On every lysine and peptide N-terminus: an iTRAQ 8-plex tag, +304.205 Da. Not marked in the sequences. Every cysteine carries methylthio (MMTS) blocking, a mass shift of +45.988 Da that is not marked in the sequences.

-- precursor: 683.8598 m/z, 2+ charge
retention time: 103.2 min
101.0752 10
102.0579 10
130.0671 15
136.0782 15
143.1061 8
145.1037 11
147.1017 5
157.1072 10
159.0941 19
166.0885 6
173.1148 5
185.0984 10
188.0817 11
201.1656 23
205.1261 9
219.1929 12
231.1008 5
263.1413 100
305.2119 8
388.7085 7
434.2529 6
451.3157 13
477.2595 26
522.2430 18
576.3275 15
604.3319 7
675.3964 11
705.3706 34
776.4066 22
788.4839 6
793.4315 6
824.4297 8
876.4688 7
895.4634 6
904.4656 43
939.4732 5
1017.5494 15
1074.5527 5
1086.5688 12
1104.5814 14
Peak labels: 166.0885 y1 | 263.1413 y2 | 477.2595 b2 | 576.3275 b3 | 705.3706 b4 | 776.4066 b5 | 904.4656 b6 | 1017.5494 b7 | 1104.5814 b8 | 1086.5688 b8-H2O | 876.4688 a6 | 305.2119 intact tag
Proposed sequence: GDVEAQLSPF
Reliability: high
Modified residues: only the fixed ones; Calculated monoisotopic mass: 1365.7083 Da; Share of listed intensity explained: 52%; Bond coverage: 8 of 9; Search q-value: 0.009; Neutral mass: 1365.705 Da; Termini: one end was not made by the enzyme; Order taken from the database: G1-D2

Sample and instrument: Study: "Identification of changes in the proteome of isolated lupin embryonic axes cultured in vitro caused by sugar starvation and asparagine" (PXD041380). Organisms in this study: Lupinus albus and Lupinus mutabilis. Experimental condition: material: embryonic axes; time: 96 h in vitro culture; medium: Heller medium. Protease used: trypsin. Instrument | Q Exactive.